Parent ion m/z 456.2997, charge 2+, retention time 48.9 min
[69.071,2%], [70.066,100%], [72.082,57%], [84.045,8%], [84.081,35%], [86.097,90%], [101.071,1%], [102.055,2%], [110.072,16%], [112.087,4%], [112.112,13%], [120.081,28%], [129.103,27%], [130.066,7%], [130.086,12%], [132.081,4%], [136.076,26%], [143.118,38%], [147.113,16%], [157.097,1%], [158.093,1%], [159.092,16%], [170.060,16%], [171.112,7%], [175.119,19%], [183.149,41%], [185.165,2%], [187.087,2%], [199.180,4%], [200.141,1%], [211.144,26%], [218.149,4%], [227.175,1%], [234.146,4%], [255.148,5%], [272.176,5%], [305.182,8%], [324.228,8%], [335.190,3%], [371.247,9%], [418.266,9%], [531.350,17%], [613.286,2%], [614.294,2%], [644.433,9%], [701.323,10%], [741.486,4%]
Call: AVPLILSAK 99%
PTMs: none; Precursor mass error: -0.3 ppm; Matched intensity: 72%; Backbone bonds with an ion: 7 of 8; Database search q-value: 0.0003; Precursor neutral mass: 910.585 Da
Ions assigned: 70.066 -> imm P | 72.082 -> imm V | 84.081 -> imm K-NH3 | 86.097 -> imm L/I | 129.103 -> y_1-H2O+ | 130.086 -> y_1-NH3+ | 143.118 -> a_2+ | 147.113 -> y_1+ | 171.112 -> b_2+ | 183.149 -> PL-CO internal | 199.180 -> LI-CO internal | 200.141 -> y_2-H2O+ | 211.144 -> PL internal | 218.149 -> y_2+ | 227.175 -> LI internal | 305.182 -> y_3+ | 324.228 -> PLI internal | 371.247 -> y_7++ | 418.266 -> y_4+ | 531.350 -> y_5+ | 644.433 -> y_6+ | 741.486 -> y_7+

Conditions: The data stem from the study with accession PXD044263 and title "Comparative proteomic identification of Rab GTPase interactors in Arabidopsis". Organism of origin: Arabidopsis thaliana. Sample details: strain: Col-0; material: roots; treatment: naphthyl acetic acid; dose: 5 µM; time: 3 days after treatment (17 days growth); medium: 0.3x Murashige and Skoog, 1% sucrose, liquid; extract: anti-GFP co-immunoprecipitation of crosslinked microsomes. Proteolytic enzyme: trypsin. MS used: Q Exactive.